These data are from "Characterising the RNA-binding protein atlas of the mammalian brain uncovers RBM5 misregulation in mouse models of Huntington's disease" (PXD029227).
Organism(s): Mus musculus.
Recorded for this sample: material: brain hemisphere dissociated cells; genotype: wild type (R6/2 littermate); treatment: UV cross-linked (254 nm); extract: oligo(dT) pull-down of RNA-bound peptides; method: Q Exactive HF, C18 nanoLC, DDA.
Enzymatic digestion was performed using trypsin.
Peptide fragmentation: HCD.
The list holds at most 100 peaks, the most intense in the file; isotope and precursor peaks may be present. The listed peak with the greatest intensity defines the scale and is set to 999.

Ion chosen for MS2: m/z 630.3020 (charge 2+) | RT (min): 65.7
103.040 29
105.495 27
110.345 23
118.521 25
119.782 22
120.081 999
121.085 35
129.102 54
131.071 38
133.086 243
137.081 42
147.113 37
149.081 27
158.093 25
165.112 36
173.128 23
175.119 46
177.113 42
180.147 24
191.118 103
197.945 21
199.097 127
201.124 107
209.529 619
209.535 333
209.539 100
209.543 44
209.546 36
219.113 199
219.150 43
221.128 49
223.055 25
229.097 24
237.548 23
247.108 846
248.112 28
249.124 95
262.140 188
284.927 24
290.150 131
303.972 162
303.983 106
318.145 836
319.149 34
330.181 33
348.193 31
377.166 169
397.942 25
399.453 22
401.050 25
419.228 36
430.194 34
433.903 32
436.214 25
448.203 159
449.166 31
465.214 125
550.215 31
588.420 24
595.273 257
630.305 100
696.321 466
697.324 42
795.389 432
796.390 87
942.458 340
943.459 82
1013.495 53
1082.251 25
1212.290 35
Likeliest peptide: [+27.9949]-AFAFVTFADDK (confidence 0.90)
Modifications: formylation on the N-terminus | Chemical formula: C60H82N12O18 | Explained intensity: 70% | Cleavages seen: 9 of 10 | Protein match: TAR DNA-binding protein 43 (Tardbp, Q921F2) | Residues: 228-238 | Taxon: Mus musculus | Residues whose order the peaks leave open: A1-F2
Assigned peaks:
immonium F: 120.081
immonium F M+1: 121.085
y1-H2O: 129.102
y1: 147.113
int. VT-CO: 173.128
int. VT: 201.124
a2: 219.113
int. TF-CO: 221.128
b2-H2O: 229.097
b2: 247.108
b2 M+1: 248.112
int. TF: 249.124
y2: 262.140
a3: 290.150
b3: 318.145
b3 M+1: 319.149
int. FVT-H2O: 330.181
int. FVT: 348.193
y3: 377.166
int. AFVT: 419.228
y4-H2O: 430.194
y4: 448.203
int. FADD: 449.166
b4: 465.214
y5: 595.273
precursor^2: 630.305
y6: 696.321
y6 M+1: 697.324
y7: 795.389
y7 M+1: 796.390
y8: 942.458
y8 M+1: 943.459
y9: 1013.495